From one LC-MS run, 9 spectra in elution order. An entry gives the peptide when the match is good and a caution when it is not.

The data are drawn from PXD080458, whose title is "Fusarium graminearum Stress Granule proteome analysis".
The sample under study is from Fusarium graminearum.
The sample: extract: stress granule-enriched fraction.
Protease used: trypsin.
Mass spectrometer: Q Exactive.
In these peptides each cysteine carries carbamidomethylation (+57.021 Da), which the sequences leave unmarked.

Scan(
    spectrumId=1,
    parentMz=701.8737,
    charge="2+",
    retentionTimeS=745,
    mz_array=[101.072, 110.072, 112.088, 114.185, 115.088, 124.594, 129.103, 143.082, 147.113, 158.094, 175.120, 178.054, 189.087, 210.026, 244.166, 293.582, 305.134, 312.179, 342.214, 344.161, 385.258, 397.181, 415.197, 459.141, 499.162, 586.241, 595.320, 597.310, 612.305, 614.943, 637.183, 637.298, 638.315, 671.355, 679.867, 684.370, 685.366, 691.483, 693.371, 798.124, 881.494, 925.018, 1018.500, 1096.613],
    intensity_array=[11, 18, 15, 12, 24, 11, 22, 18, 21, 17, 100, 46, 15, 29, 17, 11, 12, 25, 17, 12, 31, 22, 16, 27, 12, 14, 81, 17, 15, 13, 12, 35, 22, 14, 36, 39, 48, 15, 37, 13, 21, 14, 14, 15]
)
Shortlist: not identified

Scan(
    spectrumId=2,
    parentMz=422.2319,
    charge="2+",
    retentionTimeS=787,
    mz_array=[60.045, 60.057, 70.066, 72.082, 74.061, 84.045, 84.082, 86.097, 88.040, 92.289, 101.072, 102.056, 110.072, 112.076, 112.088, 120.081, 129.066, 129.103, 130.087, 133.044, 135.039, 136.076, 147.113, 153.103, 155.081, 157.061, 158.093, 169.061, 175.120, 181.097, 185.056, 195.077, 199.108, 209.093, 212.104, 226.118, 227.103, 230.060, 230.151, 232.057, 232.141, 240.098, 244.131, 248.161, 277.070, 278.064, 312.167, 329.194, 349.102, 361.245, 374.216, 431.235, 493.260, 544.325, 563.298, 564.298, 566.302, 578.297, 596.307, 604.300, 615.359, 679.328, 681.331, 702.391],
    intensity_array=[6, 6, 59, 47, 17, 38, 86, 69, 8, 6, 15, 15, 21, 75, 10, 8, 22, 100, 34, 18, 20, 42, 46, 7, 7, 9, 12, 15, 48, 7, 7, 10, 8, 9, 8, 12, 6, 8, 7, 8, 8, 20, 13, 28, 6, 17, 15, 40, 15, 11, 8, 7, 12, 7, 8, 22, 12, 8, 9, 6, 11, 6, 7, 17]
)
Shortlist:
1. [Gln->pyro-Glu]-QQDKLTK (possible)
Ion assignments:
  74.061 imm. T
  84.045 a1
  84.082 imm. K-NH3
  86.097 imm. L/I
  88.040 imm. D
  101.072 imm. Q
  129.103 y1-H2O
  130.087 y1-NH3
  147.113 y1
  212.104 a2
  230.151 y2-H2O
  240.098 b2
  248.161 y2
  361.245 y3
  578.297 b5-H2O
  596.307 b5

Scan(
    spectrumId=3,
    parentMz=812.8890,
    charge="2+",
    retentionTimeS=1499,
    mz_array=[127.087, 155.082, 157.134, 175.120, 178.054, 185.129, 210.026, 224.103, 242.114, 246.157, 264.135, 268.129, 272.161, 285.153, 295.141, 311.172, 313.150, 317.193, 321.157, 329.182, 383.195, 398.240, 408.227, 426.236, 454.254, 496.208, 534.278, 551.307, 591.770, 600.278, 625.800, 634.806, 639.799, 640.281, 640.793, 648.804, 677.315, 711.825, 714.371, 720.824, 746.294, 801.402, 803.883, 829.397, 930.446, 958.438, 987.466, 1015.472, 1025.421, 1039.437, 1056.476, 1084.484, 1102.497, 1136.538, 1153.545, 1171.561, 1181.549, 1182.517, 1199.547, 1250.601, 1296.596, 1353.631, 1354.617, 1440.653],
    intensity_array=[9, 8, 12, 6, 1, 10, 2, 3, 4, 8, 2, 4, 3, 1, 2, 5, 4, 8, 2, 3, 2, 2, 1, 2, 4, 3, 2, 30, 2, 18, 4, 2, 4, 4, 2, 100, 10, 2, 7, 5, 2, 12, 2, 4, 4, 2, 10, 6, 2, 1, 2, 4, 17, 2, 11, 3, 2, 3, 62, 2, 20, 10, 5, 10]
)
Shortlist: unassigned

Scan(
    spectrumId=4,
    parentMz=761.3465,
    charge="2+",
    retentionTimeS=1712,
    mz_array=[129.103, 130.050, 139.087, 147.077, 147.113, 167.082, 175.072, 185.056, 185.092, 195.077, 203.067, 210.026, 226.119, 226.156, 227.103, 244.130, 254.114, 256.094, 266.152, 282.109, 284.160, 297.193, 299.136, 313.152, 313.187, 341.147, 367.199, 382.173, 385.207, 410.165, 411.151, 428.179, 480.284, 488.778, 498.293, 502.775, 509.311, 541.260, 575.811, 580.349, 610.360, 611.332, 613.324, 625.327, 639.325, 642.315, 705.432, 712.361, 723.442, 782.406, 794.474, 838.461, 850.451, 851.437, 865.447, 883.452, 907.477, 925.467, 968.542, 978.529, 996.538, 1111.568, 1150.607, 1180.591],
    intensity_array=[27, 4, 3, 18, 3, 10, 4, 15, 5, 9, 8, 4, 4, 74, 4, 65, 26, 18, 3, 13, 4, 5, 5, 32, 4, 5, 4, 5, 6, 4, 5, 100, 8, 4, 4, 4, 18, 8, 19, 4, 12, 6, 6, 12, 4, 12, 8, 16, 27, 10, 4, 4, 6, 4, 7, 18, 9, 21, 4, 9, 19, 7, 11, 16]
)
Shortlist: no confident match

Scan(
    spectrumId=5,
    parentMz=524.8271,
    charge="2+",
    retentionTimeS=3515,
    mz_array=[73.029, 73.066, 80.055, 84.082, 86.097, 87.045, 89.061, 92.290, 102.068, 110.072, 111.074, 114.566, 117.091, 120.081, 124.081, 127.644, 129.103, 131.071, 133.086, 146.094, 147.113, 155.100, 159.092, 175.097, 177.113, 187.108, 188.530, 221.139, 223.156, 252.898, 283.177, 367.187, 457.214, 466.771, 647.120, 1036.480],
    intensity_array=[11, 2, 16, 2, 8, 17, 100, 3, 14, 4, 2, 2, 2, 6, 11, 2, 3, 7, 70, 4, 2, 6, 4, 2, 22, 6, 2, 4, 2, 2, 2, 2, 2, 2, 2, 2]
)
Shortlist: no reliable match

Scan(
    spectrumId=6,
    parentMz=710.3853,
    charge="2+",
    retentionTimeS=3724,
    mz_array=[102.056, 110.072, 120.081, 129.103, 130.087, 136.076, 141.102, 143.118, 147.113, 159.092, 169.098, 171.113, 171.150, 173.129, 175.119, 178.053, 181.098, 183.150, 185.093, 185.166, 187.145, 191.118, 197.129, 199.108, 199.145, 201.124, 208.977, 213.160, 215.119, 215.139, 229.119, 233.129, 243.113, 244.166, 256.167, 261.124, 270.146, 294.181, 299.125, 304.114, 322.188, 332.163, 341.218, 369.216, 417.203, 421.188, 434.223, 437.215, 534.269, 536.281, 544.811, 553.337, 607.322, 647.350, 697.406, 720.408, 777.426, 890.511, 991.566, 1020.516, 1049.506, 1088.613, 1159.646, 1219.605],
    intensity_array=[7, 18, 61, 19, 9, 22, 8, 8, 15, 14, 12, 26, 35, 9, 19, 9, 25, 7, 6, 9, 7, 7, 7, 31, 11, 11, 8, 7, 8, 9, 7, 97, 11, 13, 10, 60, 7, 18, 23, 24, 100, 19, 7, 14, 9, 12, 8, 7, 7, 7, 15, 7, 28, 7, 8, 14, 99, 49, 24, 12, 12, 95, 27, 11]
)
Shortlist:
1. M[Oxidation]LAPIFISGGAAQK (unlikely)
Ion assignments:
  120.081 imm. F
  129.103 y1-H2O
  130.087 y1-NH3
  147.113 y1
  197.129 b2-CH4SO
  233.129 a2
  243.113 b2-H2O
  261.124 b2
  332.163 b3
  544.811 y11^2
  991.566 y10
  1088.613 y11
  1159.646 y12

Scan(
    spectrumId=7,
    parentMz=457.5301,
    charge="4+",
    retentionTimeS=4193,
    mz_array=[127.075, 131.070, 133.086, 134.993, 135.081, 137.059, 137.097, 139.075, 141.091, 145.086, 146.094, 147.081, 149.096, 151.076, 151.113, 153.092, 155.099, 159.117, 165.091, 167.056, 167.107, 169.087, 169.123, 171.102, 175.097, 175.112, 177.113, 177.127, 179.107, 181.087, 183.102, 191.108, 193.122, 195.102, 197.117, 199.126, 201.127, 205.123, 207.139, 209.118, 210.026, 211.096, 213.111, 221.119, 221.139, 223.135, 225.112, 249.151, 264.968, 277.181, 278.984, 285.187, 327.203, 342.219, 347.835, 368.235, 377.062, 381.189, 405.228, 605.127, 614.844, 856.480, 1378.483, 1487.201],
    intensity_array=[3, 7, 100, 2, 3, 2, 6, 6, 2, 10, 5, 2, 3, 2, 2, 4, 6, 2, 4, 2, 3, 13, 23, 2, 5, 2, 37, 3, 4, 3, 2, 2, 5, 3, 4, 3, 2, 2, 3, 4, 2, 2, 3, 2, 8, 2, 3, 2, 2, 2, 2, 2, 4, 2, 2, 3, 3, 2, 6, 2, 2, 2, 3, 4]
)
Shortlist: no confident match

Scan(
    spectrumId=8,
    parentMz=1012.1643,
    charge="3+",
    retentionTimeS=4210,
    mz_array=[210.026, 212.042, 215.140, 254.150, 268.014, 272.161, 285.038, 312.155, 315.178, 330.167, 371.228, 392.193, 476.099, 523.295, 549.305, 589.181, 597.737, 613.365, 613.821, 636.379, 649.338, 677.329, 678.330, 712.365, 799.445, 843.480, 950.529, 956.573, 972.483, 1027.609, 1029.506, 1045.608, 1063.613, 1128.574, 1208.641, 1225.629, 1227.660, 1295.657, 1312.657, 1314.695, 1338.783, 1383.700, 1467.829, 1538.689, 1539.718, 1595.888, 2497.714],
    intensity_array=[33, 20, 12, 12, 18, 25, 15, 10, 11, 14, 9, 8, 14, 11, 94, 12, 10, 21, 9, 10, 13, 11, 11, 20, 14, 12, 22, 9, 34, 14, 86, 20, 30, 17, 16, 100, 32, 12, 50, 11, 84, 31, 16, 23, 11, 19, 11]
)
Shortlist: none found

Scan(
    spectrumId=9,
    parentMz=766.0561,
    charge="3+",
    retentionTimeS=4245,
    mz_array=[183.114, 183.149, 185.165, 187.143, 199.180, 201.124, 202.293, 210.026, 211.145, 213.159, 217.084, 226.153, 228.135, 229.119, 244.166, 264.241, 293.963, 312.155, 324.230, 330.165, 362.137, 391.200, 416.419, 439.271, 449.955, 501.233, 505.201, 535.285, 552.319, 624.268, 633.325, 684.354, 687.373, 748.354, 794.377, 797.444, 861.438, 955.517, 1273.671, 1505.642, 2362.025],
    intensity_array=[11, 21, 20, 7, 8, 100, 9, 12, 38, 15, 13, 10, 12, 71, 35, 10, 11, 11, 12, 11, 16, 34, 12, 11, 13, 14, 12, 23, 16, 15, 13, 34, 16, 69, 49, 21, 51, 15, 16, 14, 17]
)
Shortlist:
1. DLLDTYPLLNNYIDEIM[Oxidation]PK (probable)
Formula: C104H162N22O34S
Theoretical neutral mass: 2295.1345 Da
Cleavages seen: 6 of 18
Protein: Translation machinery-associated protein 20 (FUG_LOCUS133181, A0A2H3GEC1)
Protein positions: 25-43
Order taken from the database: D1-L2, L3-Y12, E15-I16, P18-K19
Ion assignments:
  183.149 internal PL-CO
  201.124 a2
  211.145 internal PL
  217.084 internal DT
  226.153 y2-H2O
  228.135 internal LN
  229.119 b2
  244.166 y2
  312.155 internal LDT-H2O
  324.230 internal PLL
  330.165 internal LDT
  391.200 y3
  633.325 y5
  684.354 y6-CH4SO
  748.354 y6
  797.444 y7-CH4SO
  861.438 y7